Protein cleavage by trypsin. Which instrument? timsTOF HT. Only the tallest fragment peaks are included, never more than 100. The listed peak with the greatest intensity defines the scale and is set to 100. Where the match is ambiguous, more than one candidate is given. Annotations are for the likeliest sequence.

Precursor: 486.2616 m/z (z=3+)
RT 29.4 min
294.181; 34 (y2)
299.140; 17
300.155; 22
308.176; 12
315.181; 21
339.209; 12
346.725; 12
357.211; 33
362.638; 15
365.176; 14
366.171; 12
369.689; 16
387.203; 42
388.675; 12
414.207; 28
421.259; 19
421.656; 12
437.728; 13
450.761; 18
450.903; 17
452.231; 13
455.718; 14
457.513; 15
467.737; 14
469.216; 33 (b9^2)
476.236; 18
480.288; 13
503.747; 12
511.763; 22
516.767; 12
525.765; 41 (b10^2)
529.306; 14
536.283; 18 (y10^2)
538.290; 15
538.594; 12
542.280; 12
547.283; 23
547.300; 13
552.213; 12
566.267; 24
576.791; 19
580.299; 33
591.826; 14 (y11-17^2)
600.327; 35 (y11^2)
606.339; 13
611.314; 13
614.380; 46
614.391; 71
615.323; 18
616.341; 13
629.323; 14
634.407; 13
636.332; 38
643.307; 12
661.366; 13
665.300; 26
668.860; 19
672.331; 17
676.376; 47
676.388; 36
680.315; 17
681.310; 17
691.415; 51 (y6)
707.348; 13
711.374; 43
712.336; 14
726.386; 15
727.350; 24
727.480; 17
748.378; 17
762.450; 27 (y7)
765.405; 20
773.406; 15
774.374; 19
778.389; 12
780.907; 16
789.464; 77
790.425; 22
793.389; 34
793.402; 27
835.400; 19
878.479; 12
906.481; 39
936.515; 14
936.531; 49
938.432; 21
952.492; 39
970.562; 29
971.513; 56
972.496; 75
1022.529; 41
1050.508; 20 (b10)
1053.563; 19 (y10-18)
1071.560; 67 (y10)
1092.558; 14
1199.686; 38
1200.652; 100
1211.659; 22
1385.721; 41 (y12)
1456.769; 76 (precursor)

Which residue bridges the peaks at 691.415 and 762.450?
The residue matching the gap of 71.035 is alanine (A), residue mass 71.037.

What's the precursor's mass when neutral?
The expression (m/z − 1.00728) × 3 evaluates to 1455.763 Da.

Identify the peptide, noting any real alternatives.
AWKGDHAGNLIFK (very strong)
Another precursor seems to contribute: AYKDKDGQVFLFRPEK [z=4] - y4 529.306, y5 676.376, y6 789.464, y7 936.531